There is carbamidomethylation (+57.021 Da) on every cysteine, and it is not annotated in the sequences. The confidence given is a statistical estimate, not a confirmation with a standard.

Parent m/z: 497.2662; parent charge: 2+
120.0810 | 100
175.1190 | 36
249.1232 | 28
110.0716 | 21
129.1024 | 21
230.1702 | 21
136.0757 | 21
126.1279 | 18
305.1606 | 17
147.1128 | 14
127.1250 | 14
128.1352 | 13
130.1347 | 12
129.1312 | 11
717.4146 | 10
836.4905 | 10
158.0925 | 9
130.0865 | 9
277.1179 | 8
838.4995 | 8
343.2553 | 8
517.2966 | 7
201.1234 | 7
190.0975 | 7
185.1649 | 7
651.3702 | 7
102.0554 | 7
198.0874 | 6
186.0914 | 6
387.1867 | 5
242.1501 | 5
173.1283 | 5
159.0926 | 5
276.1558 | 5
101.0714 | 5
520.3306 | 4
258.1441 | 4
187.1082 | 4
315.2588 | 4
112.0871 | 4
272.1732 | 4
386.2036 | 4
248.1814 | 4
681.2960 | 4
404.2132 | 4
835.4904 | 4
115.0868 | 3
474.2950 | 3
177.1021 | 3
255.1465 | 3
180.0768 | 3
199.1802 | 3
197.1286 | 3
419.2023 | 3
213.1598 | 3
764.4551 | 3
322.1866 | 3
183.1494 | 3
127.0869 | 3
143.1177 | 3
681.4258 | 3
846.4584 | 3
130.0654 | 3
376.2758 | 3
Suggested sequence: FESILQEK (99%)
Modified residues: none | Matched intensity: 40% | Backbone bonds with an ion: 6 of 7 | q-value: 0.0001 | Observed mass: 992.518 Da | Residues whose order the peaks leave open: S3-I4
Assignments: 147.11 = y(1) +K, 276.16 = y(2) +E, 404.21 = y(3) +Q, 517.30 = y(4) +L, 717.41 = y(6) +SI, 846.46 = y(7) +E, 277.12 = b(2) +FE, 129.10 = y(1)-H2O, 130.09 = y(1)-NH3, 258.14 = y(2)-H2O, 386.20 = y(3)-H2O, 387.19 = y(3)-NH3, 249.12 = a(2), 101.07 = immonium Q, 102.06 = immonium E, 120.08 = immonium F

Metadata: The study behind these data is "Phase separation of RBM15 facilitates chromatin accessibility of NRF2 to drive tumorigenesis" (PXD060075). Sample: Homo sapiens. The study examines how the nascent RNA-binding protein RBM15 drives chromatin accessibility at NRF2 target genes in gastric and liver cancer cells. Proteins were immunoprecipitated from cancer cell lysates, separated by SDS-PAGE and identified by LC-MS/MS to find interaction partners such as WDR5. Cell lysates immunoprecipitated with indicated antibodies, separated by SDS-PAGE, Coomassie stained, in-gel digested, analysed by nano-HPLC MS/MS on a Q Exactive. The enzyme used for digestion was trypsin. Setup: Q Exactive, HCD.